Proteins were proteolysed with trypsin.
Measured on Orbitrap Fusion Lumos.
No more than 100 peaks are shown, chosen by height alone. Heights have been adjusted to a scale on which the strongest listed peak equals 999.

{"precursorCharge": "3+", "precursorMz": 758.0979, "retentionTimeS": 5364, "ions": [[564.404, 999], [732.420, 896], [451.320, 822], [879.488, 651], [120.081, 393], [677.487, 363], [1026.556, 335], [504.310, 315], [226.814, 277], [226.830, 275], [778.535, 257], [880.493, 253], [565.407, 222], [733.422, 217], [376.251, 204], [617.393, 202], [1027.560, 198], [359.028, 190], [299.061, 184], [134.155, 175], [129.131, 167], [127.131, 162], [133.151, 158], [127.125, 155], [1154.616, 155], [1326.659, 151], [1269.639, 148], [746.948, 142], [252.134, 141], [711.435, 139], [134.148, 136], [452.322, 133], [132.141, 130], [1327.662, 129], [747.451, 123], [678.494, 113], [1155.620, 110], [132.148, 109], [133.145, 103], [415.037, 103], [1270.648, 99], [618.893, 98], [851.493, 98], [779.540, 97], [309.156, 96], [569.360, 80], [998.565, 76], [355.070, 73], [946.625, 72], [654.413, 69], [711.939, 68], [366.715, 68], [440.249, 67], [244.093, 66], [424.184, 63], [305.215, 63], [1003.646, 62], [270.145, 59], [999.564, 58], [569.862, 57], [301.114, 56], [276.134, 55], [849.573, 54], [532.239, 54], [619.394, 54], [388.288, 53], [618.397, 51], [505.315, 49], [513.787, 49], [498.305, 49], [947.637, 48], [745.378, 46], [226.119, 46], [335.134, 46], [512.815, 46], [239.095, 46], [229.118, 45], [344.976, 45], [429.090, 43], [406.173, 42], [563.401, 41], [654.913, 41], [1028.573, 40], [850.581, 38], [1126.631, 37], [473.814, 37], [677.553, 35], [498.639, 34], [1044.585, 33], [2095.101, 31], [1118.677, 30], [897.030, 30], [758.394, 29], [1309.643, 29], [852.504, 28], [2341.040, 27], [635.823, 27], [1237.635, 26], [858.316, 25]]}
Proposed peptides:
* (+304.21)-AQLDFFQN(+0.98)GPATLLK(+304.21): 0.99
PTMs: a TMTpro tag on the N-terminus, deamidation on N8 and a TMTpro tag on K15 | Calculated mass: 2271.2760 Da | Intensity explained: 76% | Protein: Lipoprotein (Bd1261, Q6MNJ2) | Species: Bdellovibrio bacteriovorus | Observed mass: 2271.272 Da | Stretches of unproven order: none
Fragment matches: 564.404 y2, 732.420 b4, 451.320 y1, 879.488 b5, 120.081 Imm-F, 677.487 y3, 1026.556 b6, 504.310 b2, 778.535 y4, 880.493 b5 M+1, 565.407 y2 M+1, 733.422 b4 M+1, 376.251 b1, 617.393 b3, 1027.560 b6 M+1, 134.155 tag reporter, 129.131 tag reporter, 127.131 tag reporter, 133.151 tag reporter, 127.125 tag reporter, 1154.616 b7, 1326.659 b9, 1269.639 b8, 252.134 int. PAT-H2O, 134.148 tag reporter, 452.322 y1 M+1, 132.141 tag reporter, 1327.662 b9 M+1, 678.494 y3 M+1, 1155.620 b7 M+1, 132.148 tag reporter, 133.145 tag reporter, 1270.648 b8 M+1, 851.493 a5, 779.540 y4 M+1, 998.565 a6, 946.625 y6, 244.093 int. QN(+0.98), 305.215 whole tag, 1003.646 y7, 270.145 int. PAT, 999.564 a6 M+1, 301.114 int. QN(+0.98)G, 276.134 int. FQ, 849.573 y5, 618.397 b3 M+1, 505.315 b2 M+1, 947.637 y6 M+1, 226.119 int. GPA, 229.118 int. LD, 850.581 y5 M+1, 473.814 y6²⁺, 1118.677 y8, 1309.643 b9-NH3